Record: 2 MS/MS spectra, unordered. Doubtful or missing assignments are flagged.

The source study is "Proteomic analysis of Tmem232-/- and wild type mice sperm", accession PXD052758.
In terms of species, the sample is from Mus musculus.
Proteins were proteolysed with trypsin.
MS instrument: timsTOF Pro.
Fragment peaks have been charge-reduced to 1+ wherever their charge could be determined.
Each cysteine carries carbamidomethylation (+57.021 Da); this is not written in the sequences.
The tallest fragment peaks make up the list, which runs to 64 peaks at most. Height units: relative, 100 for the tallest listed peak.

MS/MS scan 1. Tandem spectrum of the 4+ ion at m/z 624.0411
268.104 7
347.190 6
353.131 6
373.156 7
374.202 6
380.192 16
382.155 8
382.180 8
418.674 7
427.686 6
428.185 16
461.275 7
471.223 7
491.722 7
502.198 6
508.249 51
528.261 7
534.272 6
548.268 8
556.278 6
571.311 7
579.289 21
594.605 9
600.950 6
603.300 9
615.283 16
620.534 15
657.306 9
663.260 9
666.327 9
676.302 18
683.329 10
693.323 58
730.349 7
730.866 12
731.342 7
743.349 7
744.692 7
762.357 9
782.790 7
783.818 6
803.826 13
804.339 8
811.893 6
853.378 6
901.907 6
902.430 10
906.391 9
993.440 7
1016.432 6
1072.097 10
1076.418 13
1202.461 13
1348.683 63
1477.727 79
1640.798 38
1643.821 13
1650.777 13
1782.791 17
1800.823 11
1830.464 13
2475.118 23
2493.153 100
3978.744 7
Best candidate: HELQANCYEEVKDRCTLAEK (0.90)
Modifications: only the fixed ones
Error: -2.8 ppm
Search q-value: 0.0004
Assignments: 2493.153 = p, 1477.727 = y12, 1348.683 = y11, 693.323 = b6, 508.249 = b4, 1640.798 = y13, 579.289 = b5, 676.302 = b6-NH3, 1782.791 = y14-H2O, 380.192 = b3, 730.866 = y12-NH3++, 1800.823 = y14, 666.327 = y11-NH3++, 993.440 = y16++, 418.674 = b7-NH3++, 600.950 = y14+++, 811.893 = y13-H2O++, 347.190 = y3, 1016.432 = b8, 374.202 = y9+++, 853.378 = b7

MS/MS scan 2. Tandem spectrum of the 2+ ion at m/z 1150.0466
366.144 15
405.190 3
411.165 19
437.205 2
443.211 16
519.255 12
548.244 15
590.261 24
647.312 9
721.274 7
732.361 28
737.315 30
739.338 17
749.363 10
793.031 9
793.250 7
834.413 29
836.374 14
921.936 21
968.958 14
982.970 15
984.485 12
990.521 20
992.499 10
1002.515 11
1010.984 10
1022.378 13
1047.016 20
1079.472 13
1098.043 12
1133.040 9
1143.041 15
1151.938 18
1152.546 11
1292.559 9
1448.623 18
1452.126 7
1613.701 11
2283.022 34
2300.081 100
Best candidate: IAPEYM[Oxidation]LCLQNGRFDNADR (0.55)
Assignments: 737.315 = y6, 834.413 = b7, 590.261 = y5, 1448.623 = y12-NH3